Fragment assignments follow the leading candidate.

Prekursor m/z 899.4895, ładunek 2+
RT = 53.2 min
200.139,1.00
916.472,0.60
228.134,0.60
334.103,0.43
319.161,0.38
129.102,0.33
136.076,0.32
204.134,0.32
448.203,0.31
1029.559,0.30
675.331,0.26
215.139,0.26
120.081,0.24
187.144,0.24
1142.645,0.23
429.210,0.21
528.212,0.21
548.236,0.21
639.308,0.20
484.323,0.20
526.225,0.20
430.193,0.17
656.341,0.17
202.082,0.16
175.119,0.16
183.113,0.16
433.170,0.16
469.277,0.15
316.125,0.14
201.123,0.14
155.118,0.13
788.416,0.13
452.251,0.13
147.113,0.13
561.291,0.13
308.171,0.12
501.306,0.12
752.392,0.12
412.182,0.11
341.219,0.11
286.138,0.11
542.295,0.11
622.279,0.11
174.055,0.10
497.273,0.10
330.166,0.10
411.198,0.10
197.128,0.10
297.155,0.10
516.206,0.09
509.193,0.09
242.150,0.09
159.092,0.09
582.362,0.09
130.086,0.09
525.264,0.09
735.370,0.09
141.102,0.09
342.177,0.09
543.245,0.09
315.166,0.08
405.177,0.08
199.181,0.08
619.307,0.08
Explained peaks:
175.119	y1
916.472	y8
1029.559	y9
1142.645	y10
639.308	b6-NH3
752.392	b7-NH3
Peptide call: VAELQDLLGQAKELDR (prob. 0.60); or SIERRPRRPDGSSAGR isolated at M+1 (prob. 0.05); or anything else (prob. 0.35)
More than one peptide fits the precursor and some of the fragments.
Neutral mass: 1796.964 Da

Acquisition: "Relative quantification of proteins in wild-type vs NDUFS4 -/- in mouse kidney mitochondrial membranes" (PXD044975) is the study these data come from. The analysed material came from Mus musculus. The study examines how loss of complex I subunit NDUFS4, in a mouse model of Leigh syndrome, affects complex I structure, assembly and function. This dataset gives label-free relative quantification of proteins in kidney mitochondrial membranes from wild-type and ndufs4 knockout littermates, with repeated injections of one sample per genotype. Experimental condition: material: kidney mitochondrial membranes; genotype: wild type; health: healthy; time: age 4-5 weeks. The digestion used trypsin. The instrument in this experiment was Q Exactive HF; ions were fragmented by HCD.